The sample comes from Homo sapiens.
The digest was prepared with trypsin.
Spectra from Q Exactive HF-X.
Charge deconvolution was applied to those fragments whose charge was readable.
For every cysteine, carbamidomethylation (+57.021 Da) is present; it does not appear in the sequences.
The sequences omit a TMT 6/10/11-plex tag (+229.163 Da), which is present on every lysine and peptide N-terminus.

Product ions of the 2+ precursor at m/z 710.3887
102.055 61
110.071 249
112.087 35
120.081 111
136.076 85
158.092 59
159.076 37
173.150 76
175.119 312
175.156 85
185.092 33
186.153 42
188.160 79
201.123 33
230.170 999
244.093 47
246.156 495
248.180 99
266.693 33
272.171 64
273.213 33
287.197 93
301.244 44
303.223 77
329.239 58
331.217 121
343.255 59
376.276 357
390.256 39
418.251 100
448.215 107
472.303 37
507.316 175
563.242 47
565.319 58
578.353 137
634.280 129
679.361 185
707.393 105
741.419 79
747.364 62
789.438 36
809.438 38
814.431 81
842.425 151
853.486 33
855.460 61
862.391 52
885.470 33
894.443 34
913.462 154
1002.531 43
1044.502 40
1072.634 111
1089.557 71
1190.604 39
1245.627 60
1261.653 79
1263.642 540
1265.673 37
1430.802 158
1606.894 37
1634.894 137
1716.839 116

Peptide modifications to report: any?
None to report.

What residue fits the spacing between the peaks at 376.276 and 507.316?
The gap comes to 131.040. The residue that fits is methionine (M), residue mass 131.040.

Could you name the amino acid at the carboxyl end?
Lysine, symbol K.

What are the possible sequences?
TSFNYAMK
Probability correct: 99%
Next best: n/a

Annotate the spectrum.
whole tag 230.17, y1 376.28, b4 679.36, y2 507.32, b6 913.46, b5 842.43, y3 578.35, b1 331.22, imm(F) 120.08, b2 418.25, imm(Y) 136.08, a5 814.43, y4 741.42, a1 303.22, y7 1089.56, y5 855.46, b3 565.32, y6 1002.53, b7 1044.50, a2 390.26, a6 885.47